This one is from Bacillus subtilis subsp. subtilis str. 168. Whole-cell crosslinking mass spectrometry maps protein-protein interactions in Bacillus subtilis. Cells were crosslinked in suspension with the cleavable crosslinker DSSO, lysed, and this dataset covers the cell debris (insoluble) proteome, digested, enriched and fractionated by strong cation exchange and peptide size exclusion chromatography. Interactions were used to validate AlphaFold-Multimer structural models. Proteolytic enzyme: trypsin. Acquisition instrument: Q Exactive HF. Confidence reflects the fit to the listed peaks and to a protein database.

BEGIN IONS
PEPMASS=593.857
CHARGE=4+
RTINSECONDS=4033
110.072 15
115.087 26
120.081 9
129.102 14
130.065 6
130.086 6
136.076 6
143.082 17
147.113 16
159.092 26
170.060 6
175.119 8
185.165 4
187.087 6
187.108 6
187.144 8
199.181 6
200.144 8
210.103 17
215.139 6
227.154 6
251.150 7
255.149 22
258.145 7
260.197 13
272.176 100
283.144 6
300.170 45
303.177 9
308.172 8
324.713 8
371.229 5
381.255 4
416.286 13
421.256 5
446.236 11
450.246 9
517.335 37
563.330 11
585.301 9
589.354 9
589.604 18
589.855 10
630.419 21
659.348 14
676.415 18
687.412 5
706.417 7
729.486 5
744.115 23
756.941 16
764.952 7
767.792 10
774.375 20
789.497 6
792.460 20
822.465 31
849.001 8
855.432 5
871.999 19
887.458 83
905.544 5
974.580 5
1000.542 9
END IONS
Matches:
- AAGIHLIIATQRPSVDVITGVIK (firm)
Calculated mass: 2371.3951 Da | Cleavages seen: 16 of 22 | Protein match: DNA translocase SpoIIIE (spoIIIE, P21458) | Position in protein: 606-628 | Precursor neutral mass: 2371.399 Da
Identified fragments: 110.072 (imm H), 115.087 (a2), 129.102 (y1-18), 130.086 (y1-17), 143.082 (b2), 147.113 (y1), 187.108 (internal SV), 187.144 (internal IT-28), 215.139 (internal IT), 251.150 (internal IH), 258.145 (internal TGV), 260.197 (y2), 308.172 (internal GIH), 371.229 (internal VITG), 416.286 (y4), 421.256 (internal GIHL), 450.246 (b5), 517.335 (y5), 563.330 (b6), 589.354 (parent-18^4+), 589.604 (parent-17^4+), 589.855 (parent-17^4+ iso1), 630.419 (y6), 676.415 (b7), 687.412 (y19^3+), 706.417 (y13^2+), 729.486 (y7), 744.115 (y21^3+), 756.941 (y14^2+), 764.952 (b15^2+), 767.792 (y22^3+), 789.497 (b8), 792.460 (y15^2+), 822.465 (b16^2+), 849.001 (y16^2+), 871.999 (b17^2+), 905.544 (y17^2+)